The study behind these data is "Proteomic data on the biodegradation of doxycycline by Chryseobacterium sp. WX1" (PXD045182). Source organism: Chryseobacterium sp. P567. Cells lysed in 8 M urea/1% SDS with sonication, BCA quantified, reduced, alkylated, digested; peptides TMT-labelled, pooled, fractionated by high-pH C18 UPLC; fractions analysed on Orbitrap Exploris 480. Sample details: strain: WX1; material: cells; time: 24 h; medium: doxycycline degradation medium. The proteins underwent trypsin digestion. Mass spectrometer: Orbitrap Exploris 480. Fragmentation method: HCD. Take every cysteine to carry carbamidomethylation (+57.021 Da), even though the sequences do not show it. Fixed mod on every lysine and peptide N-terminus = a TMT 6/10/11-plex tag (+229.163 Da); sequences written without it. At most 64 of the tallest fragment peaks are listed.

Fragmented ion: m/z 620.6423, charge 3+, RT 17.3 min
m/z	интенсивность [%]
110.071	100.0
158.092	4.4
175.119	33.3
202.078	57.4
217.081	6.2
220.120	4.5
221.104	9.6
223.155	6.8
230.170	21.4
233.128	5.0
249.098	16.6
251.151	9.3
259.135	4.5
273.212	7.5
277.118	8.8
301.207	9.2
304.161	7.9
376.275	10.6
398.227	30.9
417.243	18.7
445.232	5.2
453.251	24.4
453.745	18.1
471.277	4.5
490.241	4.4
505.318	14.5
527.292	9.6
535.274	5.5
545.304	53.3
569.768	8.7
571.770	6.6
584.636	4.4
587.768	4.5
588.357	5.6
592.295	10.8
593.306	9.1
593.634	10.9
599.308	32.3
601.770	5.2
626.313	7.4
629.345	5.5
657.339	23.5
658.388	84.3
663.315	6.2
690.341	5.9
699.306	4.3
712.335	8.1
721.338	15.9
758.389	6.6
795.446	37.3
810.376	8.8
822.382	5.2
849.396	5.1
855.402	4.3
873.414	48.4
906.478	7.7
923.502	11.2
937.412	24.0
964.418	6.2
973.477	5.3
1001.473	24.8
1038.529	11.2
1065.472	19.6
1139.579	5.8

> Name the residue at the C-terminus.
R, that is, arginine.

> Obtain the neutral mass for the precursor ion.
Taking the proton mass 1.00728 off the m/z and then multiplying by 3 gives 1858.905 Da.

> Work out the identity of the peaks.
175.119 (y1+ +R); 304.161 (y2+ +E); 417.243 (y3+ +L); 545.304 (y4+ +Q); 658.388 (y5+ +L); 795.446 (y6+ +H); 398.227 (y6++); 923.502 (y7+ +Q); 1038.529 (y8+ +D); 1139.579 (y9+ +T); 301.207 (b1+ +A); 535.274 (b3+ +M[Oxidation]S); 592.295 (b4+ +G); 721.338 (b5+ +E); 822.382 (b6+ +T); 937.412 (b7+ +D); 1065.472 (b8+ +Q); 601.770 (b9++ +H); 158.092 (y1-NH3+); 527.292 (y4-H2O+); 906.478 (y7-NH3+); 453.251 (y7-H2O++); 453.745 (y7-NH3++); 471.277 (b3-CH4SO+); 657.339 (b5-CH4SO+); 758.389 (b6-CH4SO+); 873.414 (b7-CH4SO+); 1001.473 (b8-CH4SO+); 273.212 (a1+); 599.308 (prec-CH4SO+++); 217.081 (internal TD); 223.155 (internal HL-CO); 251.151 (internal HL); 110.071 (Imm-H); 230.170 (whole tag)

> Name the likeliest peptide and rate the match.
1) AM[Oxidation]SGETDQHLQLER, probability 99%

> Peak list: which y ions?
y1, y2, y3, y4, y5, y6, y7, y8 and y9.

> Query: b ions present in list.
b1, b3, b4, b5, b6, b7, b8 and b9.